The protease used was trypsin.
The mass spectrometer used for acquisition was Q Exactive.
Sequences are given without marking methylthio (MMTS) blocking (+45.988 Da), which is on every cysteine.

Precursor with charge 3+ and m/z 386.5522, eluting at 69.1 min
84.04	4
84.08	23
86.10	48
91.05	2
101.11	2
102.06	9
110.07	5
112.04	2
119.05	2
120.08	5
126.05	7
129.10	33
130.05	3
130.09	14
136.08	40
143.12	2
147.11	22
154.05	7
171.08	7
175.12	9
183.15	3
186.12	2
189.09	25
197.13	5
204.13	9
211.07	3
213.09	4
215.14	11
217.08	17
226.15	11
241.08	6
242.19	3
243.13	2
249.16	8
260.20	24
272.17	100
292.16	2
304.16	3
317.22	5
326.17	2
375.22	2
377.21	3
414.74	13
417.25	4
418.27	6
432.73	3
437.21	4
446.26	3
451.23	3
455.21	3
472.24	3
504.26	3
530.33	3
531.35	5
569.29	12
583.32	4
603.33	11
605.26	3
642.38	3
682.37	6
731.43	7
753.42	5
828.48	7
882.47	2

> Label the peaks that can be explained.
imm. E-H2O at 84.04 | imm. K-NH3 at 84.08 | imm. L/I at 86.10 | imm. K at 101.11 | imm. E at 102.06 | y1-H2O at 129.10 | y1-NH3 at 130.09 | y1 at 147.11 | a2 at 189.09 | b2 at 217.08 | y2-H2O at 242.19 | y2 at 260.20 | y3 at 375.22 | y7^2 at 414.74 | internal-KVED at 472.24 | y4 at 504.26 | internal-PKVED at 569.29 | y5 at 603.33 | internal-PKVEDL at 682.37 | y6 at 731.43 | y7 at 828.48

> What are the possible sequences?
SELPKVEDLK - 0.99
Further peaks fit a co-eluting peptide: YLEGLHEGLK/3 at m/z 386.88, with y3 at 317.22 | y4 at 446.26 | y5 at 583.32 | y7 at 753.42 | y8 at 882.47